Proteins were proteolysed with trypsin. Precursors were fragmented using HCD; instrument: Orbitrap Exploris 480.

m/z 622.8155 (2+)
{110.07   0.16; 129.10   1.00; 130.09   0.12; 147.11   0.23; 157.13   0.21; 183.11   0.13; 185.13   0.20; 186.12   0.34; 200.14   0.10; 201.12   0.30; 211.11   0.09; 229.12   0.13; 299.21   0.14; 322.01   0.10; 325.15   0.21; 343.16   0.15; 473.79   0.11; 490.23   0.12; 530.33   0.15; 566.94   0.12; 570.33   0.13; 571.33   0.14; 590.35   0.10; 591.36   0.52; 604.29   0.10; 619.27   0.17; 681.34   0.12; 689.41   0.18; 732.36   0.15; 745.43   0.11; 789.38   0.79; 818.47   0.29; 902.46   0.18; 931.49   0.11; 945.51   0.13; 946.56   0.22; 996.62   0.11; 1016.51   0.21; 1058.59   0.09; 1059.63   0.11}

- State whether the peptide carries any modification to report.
  No, none.

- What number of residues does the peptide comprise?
  11 residues in total.

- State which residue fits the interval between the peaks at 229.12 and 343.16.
  It works out to 114.04, which fits asparagine (N) (residue mass 114.04).

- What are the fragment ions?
  490.23	y4
619.27	y5
732.36	y6
789.38	y7
902.46	y8
1016.51	y9
229.12	b2
343.16	b3
211.11	b2-H2O
325.15	b3-H2O
201.12	a2

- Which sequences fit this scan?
  * EVNLGLEEREG (confidence 99%)

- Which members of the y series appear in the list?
  y4, y5, y6, y7, y8 and y9.

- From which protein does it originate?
  Nicotinate phosphoribosyltransferase (DEACI_0507, A0A8S0Y237), residues 466 to 476.

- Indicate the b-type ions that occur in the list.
  b2 and b3.